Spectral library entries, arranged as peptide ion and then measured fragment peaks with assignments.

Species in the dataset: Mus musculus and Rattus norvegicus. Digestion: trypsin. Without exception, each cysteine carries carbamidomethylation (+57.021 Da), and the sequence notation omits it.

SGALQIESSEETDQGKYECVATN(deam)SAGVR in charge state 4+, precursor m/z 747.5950
101.071 (12.0) [Q immonium],
102.055 (14.8) [E immonium],
120.081 (6.4),
129.102 (11.8),
133.043 (13.0) [C(cam) immonium],
136.076 (9.8) [Y immonium],
145.061 (14.1) [b2],
171.076 (15.7),
173.092 (8.4) [internal AT],
175.119 (13.5) [y1],
178.052 (7.8),
210.025 (10.5),
211.803 (6.4),
211.822 (8.6),
214.155 (10.8) [internal LQ-CO],
216.098 (52.5) [b3],
217.081 (7.3) [internal ES],
225.122 (7.1) [internal IE-H2O],
242.149 (24.4) [internal LQ],
243.135 (6.9) [internal IE],
254.839 (5.9),
293.111 (10.2) [internal YE],
301.038 (5.8),
301.187 (15.3) [a4],
314.181 (7.6) [y3-NH3],
323.128 (6.7),
329.181 (22.4) [b4],
331.206 (7.2) [y3],
346.208 (7.2),
353.179 (16.2) [y7++],
384.464 (5.8),
402.246 (19.2) [y4],
429.244 (7.6) [a5],
439.231 (7.1) [b5-H2O],
440.214 (16.2) [b5-NH3],
457.241 (23.2) [b5],
489.276 (77.5) [y5],
570.327 (18.3) [b6],
586.291 (8.5) [y6-H2O],
604.306 (90.1) [y6],
606.297 (6.9),
656.284 (8.7),
687.341 (11.5) [y7-H2O],
688.329 (6.3) [y7-NH3],
699.360 (9.6) [b7],
705.350 (100.0) [y7],
722.316 (7.1),
758.372 (17.0) [y8-H2O],
776.391 (64.6) [y8],
803.859 (8.5),
822.375 (7.9) [b16-NH3++],
919.904 (8.6),
920.423 (12.4) [y17-NH3++],
926.452 (11.7),
926.936 (7.5),
928.914 (7.5),
984.444 (9.8),
2338.948 (8.3)
Probability correct: 0.99

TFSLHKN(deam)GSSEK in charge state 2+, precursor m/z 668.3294
110.072 (29.8) [H immonium],
114.570 (4.8),
129.102 (33.0) [y1-H2O],
130.086 (21.1) [y1-NH3],
147.113 (31.4) [y1],
158.174 (5.8),
172.039 (5.5),
212.099 (13.0),
221.128 (100.0) [a2],
240.135 (6.0),
249.123 (36.0) [b2],
258.146 (12.6) [y2-H2O],
266.162 (23.9) [internal HK],
276.153 (10.8) [y2],
302.762 (7.6),
318.145 (33.6) [b3-H2O],
336.154 (27.3) [b3],
338.181 (8.1) [internal SLH],
359.028 (20.8),
363.189 (10.8) [y3],
431.227 (14.2) [b4-H2O],
444.212 (26.5) [y8++],
500.761 (9.6) [y9++],
507.239 (43.6) [y5],
535.264 (8.9) [y10-H2O++],
544.273 (38.3) [y10++],
558.303 (18.5) [a5],
581.309 (7.2),
585.236 (7.2),
586.293 (19.2) [b5],
591.793 (5.8),
604.257 (12.4) [y6-H2O],
617.804 (14.7) [y11++],
622.267 (72.0) [y6],
632.798 (6.9),
659.323 (23.3) [precursor-H2O++],
714.392 (16.3) [b6],
732.351 (9.4) [y7-H2O],
750.360 (51.1) [y7],
793.989 (5.9),
829.415 (10.4) [b7],
869.415 (9.2) [b8-NH3],
887.420 (44.4) [y8],
941.440 (6.7),
1000.505 (7.5) [y9],
1087.527 (24.0) [y10],
1189.530 (11.3) [b11]
Probability correct: 0.99

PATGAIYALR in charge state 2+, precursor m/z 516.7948
105.899 (3.8),
110.072 (8.8),
113.998 (8.3),
120.081 (6.3),
129.102 (9.7),
130.086 (4.8),
132.417 (4.0),
136.076 (23.0) [Y immonium],
139.643 (3.8),
141.102 (46.4) [a2],
149.729 (4.0),
156.009 (4.8),
161.184 (3.8),
169.097 (40.5) [b2],
173.129 (5.1),
175.119 (20.8) [y1],
187.722 (4.6),
201.125 (4.5),
216.997 (10.3),
230.112 (4.3) [internal ATG],
232.007 (24.7),
235.911 (4.0),
237.471 (4.5),
242.046 (5.2),
242.150 (5.2) [a3],
264.987 (14.4),
265.995 (59.0),
270.144 (8.2) [b3],
274.017 (58.3),
306.237 (4.3),
306.999 (20.8),
307.748 (3.8),
308.005 (100.0),
359.241 (6.6) [y3],
368.009 (20.3),
457.003 (46.3),
507.793 (9.7) [precursor-H2O++],
522.301 (14.8) [y4],
605.318 (4.1),
635.387 (18.0) [y5],
706.425 (7.4) [y6],
763.449 (27.2) [y7],
820.459 (5.2),
864.494 (76.3) [y8],
917.513 (8.5) [y9-H2O],
935.531 (44.5) [y9],
1056.298 (4.5)
Probability correct: 0.99